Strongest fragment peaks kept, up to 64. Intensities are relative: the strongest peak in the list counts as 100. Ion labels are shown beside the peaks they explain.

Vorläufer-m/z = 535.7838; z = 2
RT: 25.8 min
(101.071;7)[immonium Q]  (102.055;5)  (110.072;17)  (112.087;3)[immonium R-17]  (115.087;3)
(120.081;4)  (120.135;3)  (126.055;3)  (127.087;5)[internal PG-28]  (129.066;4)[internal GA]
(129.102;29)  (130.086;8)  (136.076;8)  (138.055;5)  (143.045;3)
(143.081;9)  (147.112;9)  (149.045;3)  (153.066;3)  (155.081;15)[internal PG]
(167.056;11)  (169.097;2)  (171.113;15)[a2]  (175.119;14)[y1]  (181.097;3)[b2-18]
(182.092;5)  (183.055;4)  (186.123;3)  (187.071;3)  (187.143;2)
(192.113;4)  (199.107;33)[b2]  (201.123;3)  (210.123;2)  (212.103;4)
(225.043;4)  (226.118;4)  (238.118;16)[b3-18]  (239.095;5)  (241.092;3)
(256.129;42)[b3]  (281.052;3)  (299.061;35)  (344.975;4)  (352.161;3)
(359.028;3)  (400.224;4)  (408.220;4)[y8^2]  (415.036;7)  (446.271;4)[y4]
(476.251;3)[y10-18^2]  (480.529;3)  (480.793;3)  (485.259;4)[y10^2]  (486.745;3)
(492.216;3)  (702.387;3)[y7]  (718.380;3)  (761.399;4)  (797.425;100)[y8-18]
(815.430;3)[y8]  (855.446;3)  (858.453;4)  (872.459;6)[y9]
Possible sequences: {"TPGP(+15.99)GAQSALR": 0.70}

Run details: Origin (species): Drosophila melanogaster. Cleavage enzyme: trypsin. MS/MS on Q Exactive, fragmentation by HCD.